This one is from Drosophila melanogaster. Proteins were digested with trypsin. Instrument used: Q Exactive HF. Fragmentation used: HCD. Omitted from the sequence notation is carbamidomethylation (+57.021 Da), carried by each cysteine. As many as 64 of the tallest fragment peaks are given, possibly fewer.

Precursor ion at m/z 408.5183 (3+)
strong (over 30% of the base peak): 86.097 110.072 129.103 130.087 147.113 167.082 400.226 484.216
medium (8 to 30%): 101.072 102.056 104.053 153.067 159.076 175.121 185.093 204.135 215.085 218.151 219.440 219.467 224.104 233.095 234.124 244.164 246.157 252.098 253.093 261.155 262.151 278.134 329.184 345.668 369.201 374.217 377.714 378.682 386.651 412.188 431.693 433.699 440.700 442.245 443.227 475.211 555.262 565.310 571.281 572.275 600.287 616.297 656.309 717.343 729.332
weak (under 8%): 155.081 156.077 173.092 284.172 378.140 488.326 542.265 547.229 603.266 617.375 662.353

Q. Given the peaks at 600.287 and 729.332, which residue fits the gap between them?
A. Difference 129.045, in line with glutamate (E) (residue mass 129.043).

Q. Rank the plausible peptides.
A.
1. IEDHENSHSR, firm, 99%

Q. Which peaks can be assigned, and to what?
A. imm(L/I) (86.097), imm(E) (102.056), imm(H) (110.072), y(1) (175.121), y(2) (262.151), y(7) 2+ (433.699), y(9)-NH3 2+ (547.229), y(5) (600.287), y(6) (729.332)

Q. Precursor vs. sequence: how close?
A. Calc. m/z 408.5182, error +0.3 ppm.

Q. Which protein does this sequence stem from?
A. UDP-glucose:glycoprotein glucosyltransferase (Uggt, Q09332), residues 1511 to 1520.

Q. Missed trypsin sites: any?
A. No site was missed.